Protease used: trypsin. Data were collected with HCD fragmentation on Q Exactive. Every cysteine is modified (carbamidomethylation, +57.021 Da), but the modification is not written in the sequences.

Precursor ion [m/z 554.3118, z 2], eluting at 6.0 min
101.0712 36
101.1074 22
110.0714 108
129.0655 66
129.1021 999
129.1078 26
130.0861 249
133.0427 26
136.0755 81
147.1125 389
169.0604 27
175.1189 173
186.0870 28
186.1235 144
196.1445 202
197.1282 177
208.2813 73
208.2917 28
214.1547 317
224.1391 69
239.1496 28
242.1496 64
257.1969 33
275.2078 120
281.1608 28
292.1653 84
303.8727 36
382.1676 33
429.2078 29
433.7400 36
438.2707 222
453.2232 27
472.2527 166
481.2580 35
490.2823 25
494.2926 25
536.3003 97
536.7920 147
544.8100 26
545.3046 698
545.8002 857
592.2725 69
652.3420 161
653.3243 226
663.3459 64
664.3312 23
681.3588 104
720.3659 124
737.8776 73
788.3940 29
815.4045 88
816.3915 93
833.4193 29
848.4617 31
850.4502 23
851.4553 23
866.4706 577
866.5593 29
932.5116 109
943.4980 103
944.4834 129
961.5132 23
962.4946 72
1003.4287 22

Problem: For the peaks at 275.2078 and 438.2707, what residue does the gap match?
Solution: The peaks are 163.0629 apart, matching tyrosine (Y) with residue mass 163.0633.

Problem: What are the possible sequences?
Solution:
#1 QIGKQDYKK (99%)

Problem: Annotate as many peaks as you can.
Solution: a(1) at 101.07, Imm-K at 101.11, y(1)-H2O at 129.10, y(1)-NH3 at 130.09, Imm-Y at 136.08, y(1) at 147.11, internal-GK at 186.12, a(2) at 214.15, b(2)-H2O at 224.14, b(2) at 242.15, y(2)-H2O at 257.20, y(2) at 275.21, b(3)-H2O at 281.16, internal-YK at 292.17, internal-GKQD at 429.21, y(7)²⁺ at 433.74, y(3) at 438.27, b(8)-H2O²⁺ at 472.25, b(8)²⁺ at 481.26, y(8)²⁺ at 490.28, parent-H2O²⁺ at 545.30, parent-NH3²⁺ at 545.80, b(6)-H2O at 652.34, b(6)-NH3 at 653.32, y(5)-H2O at 663.35, y(5)-NH3 at 664.33, y(5) at 681.36, b(7)-H2O at 815.40, b(7)-NH3 at 816.39, b(7) at 833.42, y(7)-H2O at 848.46, y(7) at 866.47, b(8)-H2O at 943.50, b(8)-NH3 at 944.48, b(8) at 961.51

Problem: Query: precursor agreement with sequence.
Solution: From the calculated m/z, 554.3115, an error of +0.6 ppm follows.

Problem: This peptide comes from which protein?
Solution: Triple QxxK/R motif-containing protein (TRIQK, Q629K1), residues 19 to 27.

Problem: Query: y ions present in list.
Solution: y1, y2, y3, y5, y7 and y8.